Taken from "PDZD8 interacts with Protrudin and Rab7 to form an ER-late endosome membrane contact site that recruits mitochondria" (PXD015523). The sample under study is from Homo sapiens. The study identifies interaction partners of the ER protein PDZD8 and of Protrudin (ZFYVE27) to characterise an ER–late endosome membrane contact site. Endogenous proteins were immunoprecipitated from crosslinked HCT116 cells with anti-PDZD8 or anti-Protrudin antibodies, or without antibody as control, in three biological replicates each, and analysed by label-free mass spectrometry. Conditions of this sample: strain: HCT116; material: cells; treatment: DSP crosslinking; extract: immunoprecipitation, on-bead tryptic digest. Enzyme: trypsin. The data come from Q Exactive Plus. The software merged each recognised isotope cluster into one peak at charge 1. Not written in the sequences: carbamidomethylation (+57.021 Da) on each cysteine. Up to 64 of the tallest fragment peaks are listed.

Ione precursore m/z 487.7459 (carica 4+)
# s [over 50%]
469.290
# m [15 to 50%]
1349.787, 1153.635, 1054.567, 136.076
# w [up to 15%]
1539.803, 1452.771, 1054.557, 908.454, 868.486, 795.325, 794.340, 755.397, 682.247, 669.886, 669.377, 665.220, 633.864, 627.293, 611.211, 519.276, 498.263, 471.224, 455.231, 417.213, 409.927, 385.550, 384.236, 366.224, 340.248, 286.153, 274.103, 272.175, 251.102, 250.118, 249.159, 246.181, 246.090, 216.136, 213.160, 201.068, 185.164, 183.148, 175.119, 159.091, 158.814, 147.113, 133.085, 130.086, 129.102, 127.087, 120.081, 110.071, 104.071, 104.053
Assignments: 104.053 imm M, 110.071 imm H, 129.102 y1-H2O, 130.086 y1-NH3, 136.076 imm Y, 147.113 y1, 159.091 imm W, 185.164 int. IV-CO, 213.160 int. IV, 246.090 b2, 246.181 y2, 251.102 int. YS, 274.103 int. SDA, 286.153 int. VW, 498.263 y4, 519.276 y8-NH3(2+), 611.211 b5, 633.864 y10(2+), 665.220 b6-NH3, 669.377 y11(2+), 682.247 b6, 755.397 y6, 795.325 b7, 868.486 y7, 1054.567 y8, 1153.635 y9, 1452.771 y12, 1539.803 y13
Peptide: MNYSDAIVWLKEHDVK
How sure: 99%
Could also be: n/a
Modifications: none; Theoretical neutral mass: 1946.9560 Da; Error: -0.8 ppm; Matched intensity: 54%; Backbone bonds with an ion: 12 of 15; Taxon: Homo sapiens; Precursor neutral mass: 1946.954 Da